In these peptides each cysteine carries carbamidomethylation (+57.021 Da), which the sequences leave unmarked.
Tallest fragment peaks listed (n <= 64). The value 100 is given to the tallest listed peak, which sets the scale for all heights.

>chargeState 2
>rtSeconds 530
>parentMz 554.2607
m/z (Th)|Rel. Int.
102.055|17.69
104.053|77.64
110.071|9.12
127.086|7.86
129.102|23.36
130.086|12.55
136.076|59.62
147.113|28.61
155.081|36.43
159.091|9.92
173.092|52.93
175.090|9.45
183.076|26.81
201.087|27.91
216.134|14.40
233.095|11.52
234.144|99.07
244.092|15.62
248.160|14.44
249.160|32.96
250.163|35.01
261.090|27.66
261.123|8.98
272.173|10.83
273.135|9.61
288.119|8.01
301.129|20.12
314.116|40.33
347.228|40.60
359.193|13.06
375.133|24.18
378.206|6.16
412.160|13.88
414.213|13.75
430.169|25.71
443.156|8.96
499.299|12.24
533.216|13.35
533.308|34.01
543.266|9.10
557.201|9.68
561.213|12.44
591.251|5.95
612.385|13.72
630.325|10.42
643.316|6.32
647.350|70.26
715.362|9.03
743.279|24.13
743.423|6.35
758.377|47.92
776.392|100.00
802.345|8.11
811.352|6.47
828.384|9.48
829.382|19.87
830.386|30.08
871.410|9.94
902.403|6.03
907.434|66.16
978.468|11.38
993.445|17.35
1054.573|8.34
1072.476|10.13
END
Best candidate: EAMENWISK 99%
Modifications: none
Calculated mass: 1106.5066 Da
Explained intensity: 69%
Measured neutral mass: 1106.507 Da
Residues the ladder does not order: none
Assignments: a1 102.06, imm. M 104.05, y1-18 129.10, y1-17 130.09, y1 147.11, imm. W 159.09, a2 173.09, b2-18 183.08, b2 201.09, y2-18 216.13, internal-ME-28 233.10, y2 234.14, internal-EN 244.09, internal-ME 261.09, internal-NW-28 273.14, internal-NW 301.13, b3-18 314.12, y3 347.23, internal-MEN 375.13, internal-ENW-18 412.16, internal-NWI 414.21, internal-ENW 430.17, b4-18 443.16, y4 533.31, b5-18 557.20, internal-MENW 561.21, y5-17 630.33, y5 647.35, b6-18 743.28, y6-18 758.38, y6 776.39, y7 907.43, y8 978.47

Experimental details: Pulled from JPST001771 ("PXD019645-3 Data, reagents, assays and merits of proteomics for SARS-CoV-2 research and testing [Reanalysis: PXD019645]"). The study provides deep proteomes of cell line models used in SARS-CoV-2 research (Calu-3, Caco-2, ACE2-transfected A549, Vero E6) and follows proteome changes upon SARS-CoV-2 infection of Vero E6 cells. It also builds spectral libraries for DIA and PRM assays of viral proteins. The sample: material: cells. Peptides were produced with trypsin as the protease. Spectra from Orbitrap Fusion Lumos.